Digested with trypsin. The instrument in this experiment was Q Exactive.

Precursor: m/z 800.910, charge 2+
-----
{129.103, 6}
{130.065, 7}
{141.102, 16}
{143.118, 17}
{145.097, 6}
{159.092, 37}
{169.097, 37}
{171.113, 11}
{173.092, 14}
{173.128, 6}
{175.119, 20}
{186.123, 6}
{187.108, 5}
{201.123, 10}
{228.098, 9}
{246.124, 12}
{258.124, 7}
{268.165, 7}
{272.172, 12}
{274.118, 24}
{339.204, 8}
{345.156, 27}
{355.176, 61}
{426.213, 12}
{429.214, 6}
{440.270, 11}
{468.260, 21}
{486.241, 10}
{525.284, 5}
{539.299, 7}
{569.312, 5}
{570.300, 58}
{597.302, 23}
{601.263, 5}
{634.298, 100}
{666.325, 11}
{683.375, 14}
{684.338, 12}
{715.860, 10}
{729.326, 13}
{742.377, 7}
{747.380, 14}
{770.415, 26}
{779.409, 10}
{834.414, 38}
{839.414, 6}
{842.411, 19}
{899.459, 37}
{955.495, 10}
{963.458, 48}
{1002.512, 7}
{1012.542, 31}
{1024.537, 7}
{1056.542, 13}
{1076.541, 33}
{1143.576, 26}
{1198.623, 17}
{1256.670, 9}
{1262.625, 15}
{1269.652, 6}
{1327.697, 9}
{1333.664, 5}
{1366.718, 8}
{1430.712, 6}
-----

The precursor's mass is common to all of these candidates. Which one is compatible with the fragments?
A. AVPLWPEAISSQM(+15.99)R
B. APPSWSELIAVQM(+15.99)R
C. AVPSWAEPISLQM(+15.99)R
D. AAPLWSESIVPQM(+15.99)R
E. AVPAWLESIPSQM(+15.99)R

E, that is, AVPAWLESIPSQM(+15.99)R. In terms of matched b and y ions, the counts are 6 for A, 2 for B, 6 for C, 4 for D and 14 for E.

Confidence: very strong
What each peak is: 634.298 [y5] | 355.176 [int PAW] | 570.300 [y5-CH4SO] | 963.458 [y8] | 834.414 [y7] | 159.092 [W immonium] | 899.459 [y8-CH4SO] | 1076.541 [y9] | 1012.542 [y9-CH4SO] | 770.415 [y7-CH4SO] | 597.302 [int PAWLE] | 468.260 [int PAWL] | 175.119 [y1] | 1198.623 [y10-CH4SO] | 143.118 [a2] | 1262.625 [y10] | 747.380 [y6] | 684.338 [int PAWLES] | 171.113 [b2] | 715.860 [y12^2+] | 339.204 [b4] | 1366.718 [y12-CH4SO] | 268.165 [b3] | 1269.652 [y11-CH4SO] | 1430.712 [y12] | 429.214 [int WLE] | 1333.664 [y11] | 525.284 [b5]